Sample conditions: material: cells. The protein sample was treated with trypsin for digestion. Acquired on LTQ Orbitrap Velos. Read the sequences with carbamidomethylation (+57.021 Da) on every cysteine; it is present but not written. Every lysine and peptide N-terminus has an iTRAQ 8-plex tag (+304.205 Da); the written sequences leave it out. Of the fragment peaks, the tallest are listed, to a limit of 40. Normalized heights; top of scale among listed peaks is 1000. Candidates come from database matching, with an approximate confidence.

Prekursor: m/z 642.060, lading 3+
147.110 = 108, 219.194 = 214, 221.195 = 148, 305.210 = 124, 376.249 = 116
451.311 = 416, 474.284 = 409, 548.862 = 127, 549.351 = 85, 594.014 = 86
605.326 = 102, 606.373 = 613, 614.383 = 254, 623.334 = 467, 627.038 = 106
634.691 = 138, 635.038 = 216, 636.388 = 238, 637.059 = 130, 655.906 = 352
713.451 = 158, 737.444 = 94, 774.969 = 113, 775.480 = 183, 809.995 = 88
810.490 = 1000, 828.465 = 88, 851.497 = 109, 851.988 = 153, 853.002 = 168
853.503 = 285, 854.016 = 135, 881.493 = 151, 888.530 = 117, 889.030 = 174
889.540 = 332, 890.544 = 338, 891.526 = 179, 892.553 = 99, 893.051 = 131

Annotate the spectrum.
451.311: y1 +K, 614.383: y2 +Y, 713.451: y3 +V, 828.465: y4 +D, 774.969: y10++, 376.249: b1 +A, 548.862: b7++, 606.373: b8++ +D, 655.906: b9++ +V, 737.444: b10++ +Y, 636.388: prec-NH3+++, 305.210: cleaved tag

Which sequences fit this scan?
ALRLPLQDVYK 90%